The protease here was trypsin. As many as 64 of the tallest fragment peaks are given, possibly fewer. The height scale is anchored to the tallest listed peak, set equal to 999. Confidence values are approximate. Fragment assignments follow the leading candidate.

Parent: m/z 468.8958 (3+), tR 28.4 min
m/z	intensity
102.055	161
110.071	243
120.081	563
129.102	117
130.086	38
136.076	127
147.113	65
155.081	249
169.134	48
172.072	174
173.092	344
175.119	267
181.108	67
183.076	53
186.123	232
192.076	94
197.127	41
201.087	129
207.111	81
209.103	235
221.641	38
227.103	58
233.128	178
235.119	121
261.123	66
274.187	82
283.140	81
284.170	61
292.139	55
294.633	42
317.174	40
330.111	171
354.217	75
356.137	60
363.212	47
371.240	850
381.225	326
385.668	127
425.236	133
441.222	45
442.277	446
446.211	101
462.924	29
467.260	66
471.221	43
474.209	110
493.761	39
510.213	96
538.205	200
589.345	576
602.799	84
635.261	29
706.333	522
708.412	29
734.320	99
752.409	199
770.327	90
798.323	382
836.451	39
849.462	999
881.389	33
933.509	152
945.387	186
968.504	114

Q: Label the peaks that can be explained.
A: 175.119 -> y1 +R; 274.187 -> y2 +V; 371.240 -> y3 +P; 186.123 -> y3++; 442.277 -> y4 +A; 221.641 -> y4++; 589.345 -> y5 +F; 752.409 -> y6 +Y; 849.462 -> y7 +P; 425.236 -> y7++; 493.761 -> y8++ +H; 602.799 -> y10++ +M(ox)A; 201.087 -> b2 +EA; 354.217 -> y3-NH3; 183.076 -> b2-H2O; 330.111 -> b3-H2O; 538.205 -> b5-H2O; 635.261 -> b6-H2O; 798.323 -> b7-H2O; 945.387 -> b8-H2O; 102.055 -> a1; 173.092 -> a2; 169.134 -> int(PV-CO); 181.108 -> int(AH-CO); 197.127 -> int(PV); 209.103 -> int(AH); 233.128 -> int(PY-CO); 235.119 -> int(HP); 261.123 -> int(PY); 356.137 -> int(M(ox)AH); 110.071 -> immonium H; 120.081 -> immonium F; 136.076 -> immonium Y

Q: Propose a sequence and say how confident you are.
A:
- EAM(ox)AHPYFAPVR - 99%

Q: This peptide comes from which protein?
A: Casein kinase II subunit alpha (SMACR_02854, A0A8S8ZX55), residues 310 to 321.